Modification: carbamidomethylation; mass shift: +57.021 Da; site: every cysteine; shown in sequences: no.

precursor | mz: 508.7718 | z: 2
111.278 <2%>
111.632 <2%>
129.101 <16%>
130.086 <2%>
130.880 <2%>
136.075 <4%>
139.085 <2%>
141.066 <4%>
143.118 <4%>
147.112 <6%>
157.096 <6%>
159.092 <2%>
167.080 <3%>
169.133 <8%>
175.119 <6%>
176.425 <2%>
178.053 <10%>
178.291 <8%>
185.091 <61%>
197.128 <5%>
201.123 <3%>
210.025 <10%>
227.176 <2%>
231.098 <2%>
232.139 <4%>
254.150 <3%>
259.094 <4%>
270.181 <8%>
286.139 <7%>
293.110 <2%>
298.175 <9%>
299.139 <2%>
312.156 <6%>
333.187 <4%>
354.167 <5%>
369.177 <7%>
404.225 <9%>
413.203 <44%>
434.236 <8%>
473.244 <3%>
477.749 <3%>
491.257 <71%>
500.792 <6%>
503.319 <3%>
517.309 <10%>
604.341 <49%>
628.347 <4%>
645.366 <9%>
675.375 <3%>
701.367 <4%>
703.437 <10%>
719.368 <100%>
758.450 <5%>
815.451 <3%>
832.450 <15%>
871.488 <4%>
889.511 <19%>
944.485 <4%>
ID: (+26)-TGIDLGTTGR
Estimated probability: 90%
Modifications: an acetaldehyde adduct on the N-terminus
Theoretical neutral mass: 1015.5298 Da
Bond coverage: 8 of 9
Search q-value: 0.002
Source protein: RNA-binding protein 39 (Rbm39, Q8VH51)
Protein positions: 347-356
Species: Mus musculus
Observed mass: 1015.529 Da
Order not shown by the fragments: T1-G2
Explained peaks: {"a2": 157.096, "b2-H2O": 167.080, "y1": 175.119, "b2": 185.091, "y2": 232.139, "a3": 270.181, "int(GID)": 286.139, "b3": 298.175, "y3": 333.187, "b4": 413.203, "y4": 434.236, "y5-H2O": 473.244, "y5": 491.257, "y6": 604.341, "y7": 719.368, "y8": 832.450}

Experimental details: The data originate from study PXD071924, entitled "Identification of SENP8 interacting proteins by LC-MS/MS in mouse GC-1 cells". The material is from Mus musculus. Conditions of this sample: strain: GC-1 spermatogonial cell line; material: cell lysate; genotype: Flag-SENP8 overexpression; extract: anti-Flag immunoprecipitation, in-gel digest. Digestion of the proteins employed trypsin. Instrument for these spectra: Orbitrap Fusion Lumos. Fragments with a clear isotope pattern were recalculated as singly charged ions.